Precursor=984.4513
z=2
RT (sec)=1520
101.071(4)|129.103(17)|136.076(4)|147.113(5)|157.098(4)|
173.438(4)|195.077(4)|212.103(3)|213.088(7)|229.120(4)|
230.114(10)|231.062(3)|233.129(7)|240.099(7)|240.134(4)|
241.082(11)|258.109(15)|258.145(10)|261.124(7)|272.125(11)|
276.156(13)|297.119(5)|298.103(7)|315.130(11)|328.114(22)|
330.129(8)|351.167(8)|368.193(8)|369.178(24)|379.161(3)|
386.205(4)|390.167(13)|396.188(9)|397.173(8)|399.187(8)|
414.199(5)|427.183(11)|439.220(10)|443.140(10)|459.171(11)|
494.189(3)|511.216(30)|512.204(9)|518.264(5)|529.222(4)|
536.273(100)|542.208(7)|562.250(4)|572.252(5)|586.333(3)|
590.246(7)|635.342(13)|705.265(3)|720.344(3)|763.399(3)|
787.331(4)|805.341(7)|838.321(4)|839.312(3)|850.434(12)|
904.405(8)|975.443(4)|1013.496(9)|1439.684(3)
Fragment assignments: 536.273 -> y4, 511.216 -> b5-18, 369.178 -> int(GVDP), 328.114 -> int(DPD), 129.103 -> y1-18, 258.109 -> b2, 390.167 -> int(PYE), 276.156 -> y2, 635.342 -> y5, 850.434 -> y7, 272.125 -> int(GVD), 315.130 -> b3, 241.082 -> b2-17, 427.183 -> int(VDPD), 230.114 -> a2, 443.140 -> int(DPDD), 258.145 -> y2-18, 439.220 -> y3, 1013.496 -> y8, 512.204 -> b5-17, 396.188 -> b4-18, 330.129 -> int(DDV), 397.173 -> b4-17, 590.246 -> int(PDDVY), 233.129 -> int(PY-28), 261.124 -> int(PY), 213.088 -> int(DP), 240.099 -> b2-18, 298.103 -> b3-17, 297.119 -> b3-18, 147.113 -> y1, 414.199 -> b4, 518.264 -> y4-18, 529.222 -> b5, 101.071 -> a1, 975.443 -> parent-18^2, 136.076 -> immonium Y, 157.098 -> int(GV), 838.321 -> b8-18, 386.205 -> a4, 763.399 -> y6, 839.312 -> b8-17, 1439.684 -> y12, 379.161 -> int(YSQ), 720.344 -> y12^2, 231.062 -> int(DD)
Sequence: QEGVDPDDVYSQVPYEK, 0.99
PTMs: none; Calculated mass: 1966.8796 Da; Bond coverage: 12 of 16; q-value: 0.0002; Neutral mass: 1966.888 Da

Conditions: Sample species: Arabidopsis thaliana. Experimental condition: strain: T87 cell line; material: cultured cells; genotype: stably expressing 3xFLAG-10xHis-NRPE1 and GFP; extract: anti-FLAG affinity purified Pol V complex; medium: JPL3 medium. Peptides were produced with trypsin as the protease. Spectra were acquired by HCD fragmentation; the instrument was Q Exactive.